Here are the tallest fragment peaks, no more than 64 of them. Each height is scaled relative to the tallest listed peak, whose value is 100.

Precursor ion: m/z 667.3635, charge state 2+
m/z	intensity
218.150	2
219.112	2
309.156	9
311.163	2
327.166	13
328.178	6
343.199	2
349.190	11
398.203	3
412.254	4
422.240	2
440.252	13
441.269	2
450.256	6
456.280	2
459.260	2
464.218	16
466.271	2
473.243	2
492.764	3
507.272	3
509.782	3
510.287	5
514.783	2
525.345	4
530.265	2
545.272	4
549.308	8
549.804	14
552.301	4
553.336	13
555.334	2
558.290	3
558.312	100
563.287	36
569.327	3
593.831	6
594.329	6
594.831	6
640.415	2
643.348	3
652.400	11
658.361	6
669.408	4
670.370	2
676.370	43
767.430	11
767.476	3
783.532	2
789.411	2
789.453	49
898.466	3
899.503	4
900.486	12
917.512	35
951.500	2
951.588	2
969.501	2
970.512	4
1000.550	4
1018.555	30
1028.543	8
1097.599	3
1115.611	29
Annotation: 218.15: y2 +AK; 349.19: y3 +M; 464.22: y4 +D; 563.29: y5 +V; 676.37: y6 +L; 789.45: y7 +L; 917.51: y8 +Q; 459.26: y8++; 1018.56: y9 +T; 509.78: y9++; 1115.61: y10 +P; 558.31: y10++; 593.83: y11++ +A; 219.11: b2 +FA; 545.27: b5 +PTQ; 658.36: b6 +L; 899.50: y8-H2O; 900.49: y8-NH3; 450.26: y8-H2O++; 1000.55: y9-H2O; 1097.60: y10-H2O; 549.31: y10-H2O++; 309.16: PTQ-H2O internal; 327.17: PTQ internal; 343.20: TQL internal; 398.20: APTQ internal; 440.25: PTQL internal; 441.27: LLVD internal; 456.28: TQLL internal; 553.34: PTQLL internal; 652.40: PTQLLV internal; 594.33: y11++ 13C; 594.83: y11++ 13C2
Candidate: FAPTQLLVDMAK
Assignment confidence: confident
Modifications: none
Precursor mass error: +1.0 ppm
Backbone bonds with an ion: 10 of 11
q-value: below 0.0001
Observed mass: 1332.712 Da
Residues the ladder does not order: A11-K12

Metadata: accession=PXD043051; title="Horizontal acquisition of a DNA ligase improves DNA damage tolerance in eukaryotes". The sample originates from Adineta vaga. Experimental condition: material: whole animal soluble protein extract. Digested with trypsin. The experiment used timsTOF Pro as its mass spectrometer.